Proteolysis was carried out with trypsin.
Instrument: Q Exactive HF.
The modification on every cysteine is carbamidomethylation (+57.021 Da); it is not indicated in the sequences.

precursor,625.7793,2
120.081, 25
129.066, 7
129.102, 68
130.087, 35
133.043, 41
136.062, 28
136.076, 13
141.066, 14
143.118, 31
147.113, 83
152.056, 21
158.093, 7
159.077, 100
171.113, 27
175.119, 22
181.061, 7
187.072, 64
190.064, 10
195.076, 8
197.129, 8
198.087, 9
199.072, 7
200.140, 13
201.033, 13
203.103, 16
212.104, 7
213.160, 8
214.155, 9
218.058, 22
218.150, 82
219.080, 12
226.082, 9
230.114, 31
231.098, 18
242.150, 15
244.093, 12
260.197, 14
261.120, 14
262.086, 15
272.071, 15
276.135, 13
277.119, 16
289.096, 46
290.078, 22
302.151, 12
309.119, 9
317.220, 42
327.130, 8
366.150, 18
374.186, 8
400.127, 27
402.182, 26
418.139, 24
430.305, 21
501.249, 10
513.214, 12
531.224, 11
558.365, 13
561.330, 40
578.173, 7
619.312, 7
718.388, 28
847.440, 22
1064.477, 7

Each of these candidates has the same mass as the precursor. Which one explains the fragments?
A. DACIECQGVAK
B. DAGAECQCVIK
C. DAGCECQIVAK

Choice C, DAGCECQIVAK. Compare the matched b and y ions: 5 for A, 5 for B and 10 for C.

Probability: 99%
Assigned peaks:
159.077 → a2
147.113 → y1
218.150 → y2
129.102 → y1-H2O
187.072 → b2
289.096 → AGC internal
317.220 → y3
133.043 → C(cam) immonium
130.087 → y1-NH3
718.388 → y6
400.127 → ECQ-H2O internal
402.182 → CQI internal
418.139 → ECQ internal
847.440 → y7
430.305 → y4
558.365 → y5
200.140 → y2-H2O
244.093 → b3
531.224 → ECQI internal
501.249 → CQIV internal
226.082 → b3-H2O
1064.477 → y9
578.173 → CECQ internal